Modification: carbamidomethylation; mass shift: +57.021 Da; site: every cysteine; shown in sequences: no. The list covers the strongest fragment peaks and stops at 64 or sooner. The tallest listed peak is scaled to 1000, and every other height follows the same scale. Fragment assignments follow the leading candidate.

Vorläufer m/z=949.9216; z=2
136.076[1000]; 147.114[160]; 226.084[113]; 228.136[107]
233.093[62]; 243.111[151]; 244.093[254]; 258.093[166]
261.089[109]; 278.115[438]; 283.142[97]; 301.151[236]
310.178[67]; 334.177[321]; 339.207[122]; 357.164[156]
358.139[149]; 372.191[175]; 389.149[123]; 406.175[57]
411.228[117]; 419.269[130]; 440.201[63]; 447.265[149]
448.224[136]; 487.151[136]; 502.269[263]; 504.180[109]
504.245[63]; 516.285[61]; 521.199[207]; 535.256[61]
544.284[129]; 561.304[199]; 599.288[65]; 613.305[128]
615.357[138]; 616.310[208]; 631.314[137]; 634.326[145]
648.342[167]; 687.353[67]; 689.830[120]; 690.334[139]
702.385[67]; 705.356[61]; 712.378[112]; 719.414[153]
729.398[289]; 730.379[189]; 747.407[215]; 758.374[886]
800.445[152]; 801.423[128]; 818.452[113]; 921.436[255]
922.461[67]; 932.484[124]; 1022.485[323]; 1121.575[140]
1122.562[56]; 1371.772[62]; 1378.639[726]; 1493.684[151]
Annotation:
147.11	y1
310.18	y2
411.23	y3
758.37	y6
921.44	y7
1022.49	y8
1121.58	y9
1378.64	y11
689.83	y11++
1493.68	y12
278.12	b2
406.18	b3
521.20	b4
261.09	b2-NH3
389.15	b3-NH3
504.18	b4-NH3
243.11	int. NQ
244.09	int. QD
258.09	int. PC
357.16	int. PCV
358.14	int. NQD
136.08	Imm-Y
690.33	y11++ iso1
Best match: YNQDPCVTYPSYTYK
Conf.: 0.99
Other contenders: none in contention
Formula: C86H119N19O28S
Monoisotopic mass: 1897.8193 Da
Precursor error: +4.9 ppm
Bonds covered: 10 of 14
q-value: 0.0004
Peptide ends: one end was not made by the enzyme

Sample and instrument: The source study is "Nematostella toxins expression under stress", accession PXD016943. Origin (species): Nematostella vectensis. Three female polyps per tube frozen in liquid nitrogen, lysed in 8 M urea/400 mM ammonium bicarbonate, centrifuged, BCA assay; 10 µg protein analysed by LC-MS/MS on Q Exactive Plus, label-free quantification, technical triplicates. Experimental condition: material: whole polyps (3 females pooled); strain: North Carolina population; treatment: control (20 °C, normal conditions). The proteins underwent trypsin digestion. Ion dissociation was performed by HCD.